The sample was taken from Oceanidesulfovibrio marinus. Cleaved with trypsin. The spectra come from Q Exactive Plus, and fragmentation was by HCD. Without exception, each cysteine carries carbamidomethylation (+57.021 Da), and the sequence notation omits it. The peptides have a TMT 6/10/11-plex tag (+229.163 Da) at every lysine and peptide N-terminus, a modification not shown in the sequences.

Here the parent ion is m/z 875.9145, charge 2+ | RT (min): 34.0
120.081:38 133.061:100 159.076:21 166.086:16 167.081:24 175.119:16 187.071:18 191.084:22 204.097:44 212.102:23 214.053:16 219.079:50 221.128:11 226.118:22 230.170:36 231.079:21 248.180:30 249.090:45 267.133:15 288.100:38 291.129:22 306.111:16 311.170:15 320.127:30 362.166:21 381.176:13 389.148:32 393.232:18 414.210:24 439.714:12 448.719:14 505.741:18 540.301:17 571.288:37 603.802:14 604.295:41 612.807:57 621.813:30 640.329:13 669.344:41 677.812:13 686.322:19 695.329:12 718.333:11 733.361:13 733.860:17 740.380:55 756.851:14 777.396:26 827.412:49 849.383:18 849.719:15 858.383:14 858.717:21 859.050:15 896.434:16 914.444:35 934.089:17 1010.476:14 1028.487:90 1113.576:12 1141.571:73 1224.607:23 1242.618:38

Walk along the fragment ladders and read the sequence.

The precursor has m/z 875.9145 and charge 2+, which gives a neutral mass of 1749.814 Da.

The y series is read from the C-terminus and starts from water plus a proton (19.018):
y1 133.061: +114.043 = N
y2 204.097: +71.036 = A
y3 291.129: +87.032 = S
y4 362.166: +71.037 = A
Interval from the last y ion to the full peptide (MH+): 1388.66 = a stretch of undetermined residues

b series from the N-terminal end, starting value H+ (1.007):
b1 393.232: +392.225 = Y with the terminal +229.16
b2 540.301: +147.069 = F
b3 669.344: +129.043 = E
b4 740.380: +71.036 = A
b5 827.412: +87.032 = S
b6 914.444: +87.032 = S
b7 1028.487: +114.043 = N
b8 1141.571: +113.084 = L/I
b9 1242.618: +101.047 = T

Between the cleavages of b 1242.618 and y 362.166, by the precursor mass: 147.05 = M(+15.99)

The matching peptide is YFEASSNLTM(+15.99)ASAN; 1749.808 Da is its calculated mass. These steps cannot tell L from I.

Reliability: confident
Interpreted peaks:
m/z 133.06: y(1)
m/z 204.10: y(2)
m/z 291.13: y(3)
m/z 362.17: y(4)
m/z 393.23: b(1)
m/z 540.30: b(2)
m/z 669.34: b(3)
m/z 740.38: b(4)
m/z 827.41: b(5)
m/z 914.44: b(6)
m/z 1028.49: b(7)
m/z 1141.57: b(8)
m/z 1242.62: b(9)
m/z 187.07: y(2)-NH3
m/z 896.43: b(6)-H2O
m/z 1010.48: b(7)-H2O
m/z 1224.61: b(9)-H2O
m/z 1113.58: a(8)
m/z 159.08: int. AS
m/z 191.08: int. M(+15.99)A-CO
m/z 219.08: int. M(+15.99)A
m/z 231.08: int. TM(+15.99)-H2O
m/z 249.09: int. TM(+15.99)
m/z 288.10: int. M(+15.99)AS-H2O
m/z 306.11: int. M(+15.99)AS
m/z 320.13: int. TM(+15.99)A
m/z 120.08: immonium F
m/z 230.17: cleaved tag